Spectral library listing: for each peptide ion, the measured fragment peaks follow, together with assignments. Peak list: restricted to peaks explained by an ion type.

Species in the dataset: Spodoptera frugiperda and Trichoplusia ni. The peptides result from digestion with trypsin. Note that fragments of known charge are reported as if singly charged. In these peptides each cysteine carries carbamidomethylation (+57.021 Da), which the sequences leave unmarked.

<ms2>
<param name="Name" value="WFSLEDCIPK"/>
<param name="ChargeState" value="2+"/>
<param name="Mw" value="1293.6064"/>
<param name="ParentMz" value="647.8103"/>
<productMz>120.081 129.102 130.086 133.043 147.113 159.091 226.154 244.165 306.160 334.155 387.097 405.107 445.191 517.283 961.464 1108.528</productMz>
<ab>57 41 17 7 31 100 16 86 54 10 7 8 7 9 29 7</ab>
<ann>"F immonium" "y1-H2O" "y1-NH3" "C(cam) immonium" "y1" "W immonium" "y2-H2O" "y2" "a2" "b2" "int EDC-H2O" "int EDC" "int SLED" "y4" "y8" "y9"</ann>
</ms2>
Match probability: 0.99

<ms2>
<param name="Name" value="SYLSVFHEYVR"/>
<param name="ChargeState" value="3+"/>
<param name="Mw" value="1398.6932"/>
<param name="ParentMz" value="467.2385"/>
<productMz>110.072 120.081 136.076 158.092 159.113 173.128 175.119 183.114 187.108 201.123 223.108 251.103 257.140 267.107 274.187 285.134 414.176 437.251 548.284 566.293 703.351 850.420 949.490 1036.521 1149.603</productMz>
<ab>16 24 30 3 14 10 23 3 6 9 100 11 4 5 2 10 3 10 2 26 65 51 12 22 5</ab>
<ann>"H immonium" "F immonium" "Y immonium" "y1-NH3" "int SV-CO" "int LS-CO" "y1" "int LS-H2O" "int SV" "int LS" "a2" "b2" "int FH-CO" "int HE" "y2" "int FH" "int FHE" "y3" "y4-H2O" "y4" "y5" "y6" "y7" "y8" "y9"</ann>
</ms2>
Match probability: 0.99

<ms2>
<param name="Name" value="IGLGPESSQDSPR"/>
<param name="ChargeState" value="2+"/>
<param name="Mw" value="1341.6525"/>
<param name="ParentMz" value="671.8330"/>
<productMz>143.118 158.092 171.113 175.119 228.134 272.169 284.123 359.203 474.230 492.723 602.288 689.321 776.353 905.394 985.425 1002.448 1059.468 1229.578</productMz>
<ab>14 7 26 44 14 17 15 38 11 7 10 26 64 23 7 100 87 8</ab>
<ann>"a2" "y1-NH3" "b2" "y1" "int GLG" "y2" "int GPE" "y3" "y4" "y9-H2O^2" "y5" "y6" "y7" "y8" "y9-NH3" "y9" "y10" "y12"</ann>
</ms2>
Match probability: 0.99

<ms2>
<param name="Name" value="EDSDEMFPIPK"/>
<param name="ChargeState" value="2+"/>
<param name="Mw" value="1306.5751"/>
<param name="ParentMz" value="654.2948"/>
<productMz>120.081 129.102 130.086 147.113 183.149 203.066 211.144 217.081 226.155 227.066 244.165 245.076 245.128 279.118 314.097 332.108 357.249 358.212 429.123 454.303 558.167 601.372 732.410 861.452</productMz>
<ab>26 36 18 34 14 9 7 9 17 16 100 18 9 5 8 9 10 5 11 18 13 10 6 5</ab>
<ann>"F immonium" "y1-H2O" "y1-NH3" "y1" "int PI-CO" "int DS" "int PI" "a2" "y2-H2O" "b2-H2O" "y2" "b2" "int FP" "int MF" "b3-H2O" "b3" "y3" "int FPI" "b4-H2O" "y4" "b5-H2O" "y5" "y6" "y7"</ann>
</ms2>
Match probability: 0.99